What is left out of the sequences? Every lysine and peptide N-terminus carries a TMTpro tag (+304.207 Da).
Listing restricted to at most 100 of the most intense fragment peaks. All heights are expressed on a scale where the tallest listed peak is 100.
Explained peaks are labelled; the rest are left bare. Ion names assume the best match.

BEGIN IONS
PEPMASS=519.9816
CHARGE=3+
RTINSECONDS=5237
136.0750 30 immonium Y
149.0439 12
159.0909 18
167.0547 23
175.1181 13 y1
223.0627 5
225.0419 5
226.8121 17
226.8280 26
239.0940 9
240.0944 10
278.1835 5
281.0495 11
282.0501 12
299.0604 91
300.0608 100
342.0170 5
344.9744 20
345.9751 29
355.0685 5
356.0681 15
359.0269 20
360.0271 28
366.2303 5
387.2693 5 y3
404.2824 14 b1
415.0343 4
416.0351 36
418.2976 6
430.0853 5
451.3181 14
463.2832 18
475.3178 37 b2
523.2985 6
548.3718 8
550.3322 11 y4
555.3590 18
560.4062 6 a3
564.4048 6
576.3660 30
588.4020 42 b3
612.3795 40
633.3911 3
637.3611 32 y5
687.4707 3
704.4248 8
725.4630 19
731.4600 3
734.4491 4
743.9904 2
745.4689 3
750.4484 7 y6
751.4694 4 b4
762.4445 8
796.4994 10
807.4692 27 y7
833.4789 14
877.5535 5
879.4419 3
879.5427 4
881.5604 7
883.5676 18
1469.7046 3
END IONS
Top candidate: VALYGISYLVR
Est. probability: 0.99
Chemical formula: C68[13C]7H121N15[15N]2O18
Error: -1.4 ppm
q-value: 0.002

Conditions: Digestion enzyme: trypsin. The peptides were measured on Orbitrap Fusion Lumos.